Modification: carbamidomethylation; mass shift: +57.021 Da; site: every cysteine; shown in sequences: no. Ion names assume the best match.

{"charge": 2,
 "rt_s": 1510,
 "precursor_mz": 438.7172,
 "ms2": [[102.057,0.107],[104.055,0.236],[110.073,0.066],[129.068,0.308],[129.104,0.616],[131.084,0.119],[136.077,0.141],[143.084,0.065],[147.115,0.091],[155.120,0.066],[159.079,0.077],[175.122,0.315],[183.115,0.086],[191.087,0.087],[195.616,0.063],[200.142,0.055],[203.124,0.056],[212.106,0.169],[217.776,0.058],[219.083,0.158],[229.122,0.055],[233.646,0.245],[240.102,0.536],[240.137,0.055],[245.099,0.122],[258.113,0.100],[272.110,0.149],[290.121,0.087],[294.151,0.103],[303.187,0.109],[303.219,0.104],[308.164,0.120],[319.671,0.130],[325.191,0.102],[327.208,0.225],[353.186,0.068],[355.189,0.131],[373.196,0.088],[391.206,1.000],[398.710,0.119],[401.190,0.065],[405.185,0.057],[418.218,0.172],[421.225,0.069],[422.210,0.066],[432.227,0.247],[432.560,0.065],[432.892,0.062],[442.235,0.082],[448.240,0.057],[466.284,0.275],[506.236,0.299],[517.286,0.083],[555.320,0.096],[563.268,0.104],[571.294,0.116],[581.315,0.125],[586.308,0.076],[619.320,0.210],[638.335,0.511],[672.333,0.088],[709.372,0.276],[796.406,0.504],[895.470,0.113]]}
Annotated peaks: y1+ +K = 147.115 | y2+ +M[Oxidation] = 294.151 | y3+ +P = 391.206 | y4+ +D = 506.236 | y5+ +I = 619.320 | b2+ +EQ = 258.113 | y1-H2O+ = 129.104 | y3-CH4SO+ = 327.208 | y3-H2O+ = 373.196 | y4-CH4SO+ = 442.235 | y5-CH4SO+ = 555.320 | b2-H2O+ = 240.102 | b3-H2O+ = 353.186 | a1+ = 102.057 | imm(M) = 104.055
Candidate: EQIDPM[Oxidation]K
ID confidence: high
Modified residues: oxidation on M6 | Calculated monoisotopic mass: 875.4059 Da | Bond coverage: 5 of 6 | From protein: phosphoenolpyruvate--glycerone phosphotransferase (dhaM, A0A2R8A4K7) | Protein positions: 115-121 | Organism: Carnobacterium divergens | Measured neutral mass: 875.420 Da
Apparently also in the isolation window: KASMVSAGDYKR (3+, m/z 438.23): y1+ = 175.122 | b2+ = 200.142 | y2+ = 303.219 | b4+ = 418.218 | y3+ = 466.284 | b5+ = 517.286 | y4+ = 581.315 | y5+ = 638.335 | y6+ = 709.372 | y7+ = 796.406 | y8+ = 895.470

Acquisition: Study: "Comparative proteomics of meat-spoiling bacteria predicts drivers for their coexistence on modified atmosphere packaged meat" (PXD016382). Cells lysed in 8 M urea by bead beating, reduced (DTT), alkylated (chloroacetamide), trypsin digested, desalted; nanoLC C18 50 min gradient on Q Exactive HF-X, DDA, HCD, positive mode, label-free quantification. Sample details: material: bacterial cells; medium: meat simulation medium; time: exponential growth phase. The digest was prepared with trypsin. Note that the data were acquired on Q Exactive HF-X with HCD fragmentation.